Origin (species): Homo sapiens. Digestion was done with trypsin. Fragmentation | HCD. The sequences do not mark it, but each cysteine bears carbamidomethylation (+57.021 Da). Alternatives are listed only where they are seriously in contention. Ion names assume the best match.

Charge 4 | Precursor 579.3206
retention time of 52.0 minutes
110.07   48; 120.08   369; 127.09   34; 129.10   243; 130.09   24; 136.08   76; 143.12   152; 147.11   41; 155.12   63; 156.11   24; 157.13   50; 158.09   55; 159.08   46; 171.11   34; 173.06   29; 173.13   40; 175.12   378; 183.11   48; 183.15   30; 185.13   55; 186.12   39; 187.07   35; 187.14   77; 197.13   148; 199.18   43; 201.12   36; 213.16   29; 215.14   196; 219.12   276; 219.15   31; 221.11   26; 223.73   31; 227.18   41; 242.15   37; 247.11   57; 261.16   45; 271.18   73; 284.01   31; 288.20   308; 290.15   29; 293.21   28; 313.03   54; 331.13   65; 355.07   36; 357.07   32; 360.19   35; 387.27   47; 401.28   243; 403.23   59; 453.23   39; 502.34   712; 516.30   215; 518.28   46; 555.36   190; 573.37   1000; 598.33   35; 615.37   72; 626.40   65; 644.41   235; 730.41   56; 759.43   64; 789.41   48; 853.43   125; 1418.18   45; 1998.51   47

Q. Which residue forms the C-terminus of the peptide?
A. Arginine, R.

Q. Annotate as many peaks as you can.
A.
mz,ion
573.37,y5
502.34,y4
175.12,y1
120.08,immonium F
288.20,y2
219.12,a2
401.28,y3
644.41,y6
215.14,TI internal
555.36,y5-H2O
197.13,TI-H2O internal
853.43,b7
187.14,TI-CO internal
271.18,y2-NH3
331.13,TND internal
626.40,y6-H2O
759.43,y7
247.11,b2
158.09,y1-NH3
110.07,immonium H
183.11,b2-CH4SO
159.08,DA-CO internal
261.16,LF internal
199.18,IL-CO internal
227.18,IL internal
173.13,VT-CO internal
201.12,VT internal
360.19,b3
187.07,DA internal
213.16,VI internal

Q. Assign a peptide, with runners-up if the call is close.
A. {"M[+15.9949]VINHLEKLFVTNDAATILR": "99%"}